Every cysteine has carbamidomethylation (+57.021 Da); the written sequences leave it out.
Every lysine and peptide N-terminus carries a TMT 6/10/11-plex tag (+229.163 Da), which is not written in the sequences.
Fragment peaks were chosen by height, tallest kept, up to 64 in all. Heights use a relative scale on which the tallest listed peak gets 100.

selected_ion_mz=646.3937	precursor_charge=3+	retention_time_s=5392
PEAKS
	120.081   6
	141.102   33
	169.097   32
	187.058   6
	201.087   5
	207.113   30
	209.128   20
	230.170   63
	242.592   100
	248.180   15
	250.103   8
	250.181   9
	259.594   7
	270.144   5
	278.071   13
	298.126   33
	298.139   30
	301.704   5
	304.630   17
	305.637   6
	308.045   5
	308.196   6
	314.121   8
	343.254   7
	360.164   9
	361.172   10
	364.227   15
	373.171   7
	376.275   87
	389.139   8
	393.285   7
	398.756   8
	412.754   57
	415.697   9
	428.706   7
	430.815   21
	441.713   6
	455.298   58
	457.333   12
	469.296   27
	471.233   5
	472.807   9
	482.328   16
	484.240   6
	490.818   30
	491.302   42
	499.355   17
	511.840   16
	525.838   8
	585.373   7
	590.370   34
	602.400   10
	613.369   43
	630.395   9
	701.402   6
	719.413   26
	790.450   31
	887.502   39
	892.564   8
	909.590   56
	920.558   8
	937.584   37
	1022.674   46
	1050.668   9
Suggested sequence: LRMPPLIPAEVDK 99%
Molecular formula: C83[13C]8H155N19[15N]2O22S | From protein: Microtubule-actin cross-linking factor 1, isoforms 6/7 (Macf1, Q69ZZ9) | Measured neutral mass: 1936.159 Da
Peaks accounted for: 376.28 [y1]; 491.30 [y2]; 590.37 [y3]; 719.41 [y4]; 790.45 [y5]; 887.50 [y6]; 343.25 [b1]; 499.36 [b2]; 250.18 [b2++]; 630.40 [b3]; 364.23 [b4++]; 412.75 [b5++]; 937.58 [b6]; 469.30 [b6++]; 1050.67 [b7]; 525.84 [b7++]; 701.40 [y4-H2O]; 482.33 [b2-NH3]; 613.37 [b3-NH3]; 920.56 [b6-NH3]; 602.40 [a3]; 909.59 [a6]; 1022.67 [a7]; 141.10 [internal PA-CO]; 169.10 [internal PA]; 201.09 [internal AE]; 298.14 [internal PAE]; 308.20 [internal PPL]; 230.17 [whole tag]

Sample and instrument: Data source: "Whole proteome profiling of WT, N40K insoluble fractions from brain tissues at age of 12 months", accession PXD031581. Sample from Mus musculus. Experimental condition: run type: fraction series; material: hippocampus; time: 12 months of age; extract: RIPA-insoluble fraction (8 M urea, 2% SDS); tmt mix: wild type and N40K transgenic; fraction: 30. Protease: trypsin. The mass spectrometer used was Q Exactive HF, with HCD as the fragmentation method.